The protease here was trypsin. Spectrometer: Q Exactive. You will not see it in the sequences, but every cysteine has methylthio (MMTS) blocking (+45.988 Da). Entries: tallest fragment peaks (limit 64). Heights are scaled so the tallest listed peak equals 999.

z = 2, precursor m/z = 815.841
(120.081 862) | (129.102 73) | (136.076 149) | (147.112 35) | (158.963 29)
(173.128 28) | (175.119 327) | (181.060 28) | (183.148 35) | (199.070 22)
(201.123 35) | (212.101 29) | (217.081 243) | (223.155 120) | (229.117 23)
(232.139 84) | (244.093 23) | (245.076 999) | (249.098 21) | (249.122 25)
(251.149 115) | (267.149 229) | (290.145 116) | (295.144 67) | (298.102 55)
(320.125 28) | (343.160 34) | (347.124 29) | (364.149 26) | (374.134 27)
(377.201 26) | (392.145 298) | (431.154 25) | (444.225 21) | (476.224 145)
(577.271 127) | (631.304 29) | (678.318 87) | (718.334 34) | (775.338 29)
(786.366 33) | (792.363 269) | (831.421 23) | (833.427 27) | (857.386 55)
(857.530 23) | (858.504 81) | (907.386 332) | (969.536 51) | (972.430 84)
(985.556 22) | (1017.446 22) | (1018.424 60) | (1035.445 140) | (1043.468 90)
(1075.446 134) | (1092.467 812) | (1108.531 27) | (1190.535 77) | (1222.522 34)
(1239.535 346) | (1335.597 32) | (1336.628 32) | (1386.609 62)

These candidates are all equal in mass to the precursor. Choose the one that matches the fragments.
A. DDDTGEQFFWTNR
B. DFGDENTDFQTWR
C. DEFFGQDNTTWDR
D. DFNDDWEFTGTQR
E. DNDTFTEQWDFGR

The peptide is DEFFGQDNTTWDR (C). Totals of matched b and y ions: 1 for A, 2 for B, 13 for C, 1 for D and 2 for E.

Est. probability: 0.99
Peaks accounted for: 120.081 [F immonium], 175.119 [y1], 217.081 [a2], 244.093 [internal QD], 245.076 [b2], 267.149 [internal FF-CO], 290.145 [y2], 295.144 [internal FF], 364.149 [a3], 374.134 [b3-H2O], 392.145 [b3], 476.224 [y3], 577.271 [y4], 678.318 [y5], 775.338 [y6-NH3], 792.363 [y6], 907.386 [y7], 1018.424 [y8-NH3], 1035.445 [y8], 1075.446 [y9-NH3], 1092.467 [y9], 1239.535 [y10], 1386.609 [y11]